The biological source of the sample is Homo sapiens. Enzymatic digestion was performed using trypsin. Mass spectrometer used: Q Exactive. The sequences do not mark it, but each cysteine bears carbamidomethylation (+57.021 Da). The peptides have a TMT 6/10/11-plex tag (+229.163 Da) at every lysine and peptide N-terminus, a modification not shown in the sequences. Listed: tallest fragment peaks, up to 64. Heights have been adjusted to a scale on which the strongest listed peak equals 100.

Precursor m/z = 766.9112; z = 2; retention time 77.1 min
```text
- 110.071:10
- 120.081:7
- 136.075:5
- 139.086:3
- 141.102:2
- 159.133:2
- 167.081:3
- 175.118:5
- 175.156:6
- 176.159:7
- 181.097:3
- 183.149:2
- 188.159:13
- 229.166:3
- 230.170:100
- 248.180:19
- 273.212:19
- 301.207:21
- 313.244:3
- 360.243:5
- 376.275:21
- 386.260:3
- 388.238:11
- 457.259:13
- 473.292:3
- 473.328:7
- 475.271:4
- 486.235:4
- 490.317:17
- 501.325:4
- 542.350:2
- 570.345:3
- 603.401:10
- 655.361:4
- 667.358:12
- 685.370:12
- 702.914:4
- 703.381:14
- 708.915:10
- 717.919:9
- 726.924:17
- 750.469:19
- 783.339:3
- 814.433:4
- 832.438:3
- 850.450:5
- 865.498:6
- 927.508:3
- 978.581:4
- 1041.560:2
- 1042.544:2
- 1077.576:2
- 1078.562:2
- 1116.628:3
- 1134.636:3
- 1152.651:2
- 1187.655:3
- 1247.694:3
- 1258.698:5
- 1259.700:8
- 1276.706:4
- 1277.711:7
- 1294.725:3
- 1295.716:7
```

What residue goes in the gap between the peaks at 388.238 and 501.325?
Difference 113.087, in line with leucine or isoleucine (L/I) (residue mass 113.084).

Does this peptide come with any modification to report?
Yes, the peptide has phosphorylation on S4.

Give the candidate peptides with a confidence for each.
1. ASLS[+79.9663]DIGFGK	probable
2. ASLS[+79.9663]DIFGGK	outside chance

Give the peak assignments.
230.17,tag ion
376.28,y1
301.21,b1
750.47,y5
273.21,a1
685.37,b5-H3PO4
388.24,b2
717.92,precursor-H3PO4^2
473.33,a3
120.08,immonium F
865.50,y6
360.24,a2
501.33,b3
1134.64,y9-H3PO4
570.35,b4-H3PO4
783.34,b5